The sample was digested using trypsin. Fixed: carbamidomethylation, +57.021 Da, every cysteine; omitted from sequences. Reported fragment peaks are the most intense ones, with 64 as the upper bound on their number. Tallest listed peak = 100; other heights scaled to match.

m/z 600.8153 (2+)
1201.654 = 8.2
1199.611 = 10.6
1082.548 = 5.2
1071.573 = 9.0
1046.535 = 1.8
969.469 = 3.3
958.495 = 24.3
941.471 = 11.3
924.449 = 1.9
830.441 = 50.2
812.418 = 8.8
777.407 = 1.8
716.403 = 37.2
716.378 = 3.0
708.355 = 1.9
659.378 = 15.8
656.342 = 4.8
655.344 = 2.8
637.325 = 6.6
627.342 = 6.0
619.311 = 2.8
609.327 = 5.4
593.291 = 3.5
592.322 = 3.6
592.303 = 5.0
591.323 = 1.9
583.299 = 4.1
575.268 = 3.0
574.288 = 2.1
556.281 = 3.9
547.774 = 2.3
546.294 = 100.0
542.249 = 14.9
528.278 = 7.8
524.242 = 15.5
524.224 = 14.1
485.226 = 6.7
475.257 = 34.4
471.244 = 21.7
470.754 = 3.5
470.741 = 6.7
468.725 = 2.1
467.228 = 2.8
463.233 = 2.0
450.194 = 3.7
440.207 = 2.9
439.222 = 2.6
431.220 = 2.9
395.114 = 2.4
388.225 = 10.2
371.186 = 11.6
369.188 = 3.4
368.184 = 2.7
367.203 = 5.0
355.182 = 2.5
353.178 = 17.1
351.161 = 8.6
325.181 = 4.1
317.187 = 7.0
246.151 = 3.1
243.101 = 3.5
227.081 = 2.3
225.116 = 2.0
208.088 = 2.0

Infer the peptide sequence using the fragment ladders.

For precursor m/z 600.8153 and charge 2+: neutral mass 1199.616 Da.

y series, reading in from the C-terminus, initial value water plus a proton (19.018):
y2 246.151: +227.133 = maybe A + R, or L/I + N, or Q + V; order not shown
y3 317.187: +71.036 = A
y4 388.225: +71.038 = A
y5 475.257: +87.032 = S
y6 546.294: +71.037 = A
y7 659.378: +113.084 = L/I
y8 716.403: +57.025 = G
y9 830.441: +114.038 = N
y10 958.495: +128.054 = Q
y11 1071.573: +113.078 = L/I
Spacing between the final y ion and MH+: 129.05 = E

b series, reading in from the N-terminus, initial value a proton (1.007):
b ion 371.186: +370.179 = a gap that this step does not resolve
b ion 485.226: +114.040 = N
b ion 542.249: +57.023 = G
b ion 655.344: +113.095 = L/I

Sequence with mass gaps: ELQNGLASAA[227.133 Da]. Each L may be isoleucine.

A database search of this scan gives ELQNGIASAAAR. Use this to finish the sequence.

227.133 Da is AR, whose residues add up to 227.138.
Whole peptide: calculated 1199.626 Da, measured 1199.616.

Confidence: secure
What each peak is:
m/z 225.12: b2-H2O
m/z 246.15: y2
m/z 317.19: y3
m/z 353.18: b3-H2O
m/z 371.19: b3
m/z 388.23: y4
m/z 467.23: b4-H2O
m/z 470.75: y10-H2O^2+
m/z 471.24: y10-NH3^2+
m/z 475.26: y5
m/z 485.23: b4
m/z 524.24: b5-H2O
m/z 528.28: y6-H2O
m/z 542.25: b5
m/z 546.29: y6
m/z 592.30: precursor-NH3^2+
m/z 627.34: a6
m/z 637.33: b6-H2O
m/z 655.34: b6
m/z 659.38: y7
m/z 708.36: b7-H2O
m/z 716.40: y8
m/z 812.42: y9-H2O
m/z 830.44: y9
m/z 941.47: y10-NH3
m/z 958.50: y10
m/z 1071.57: y11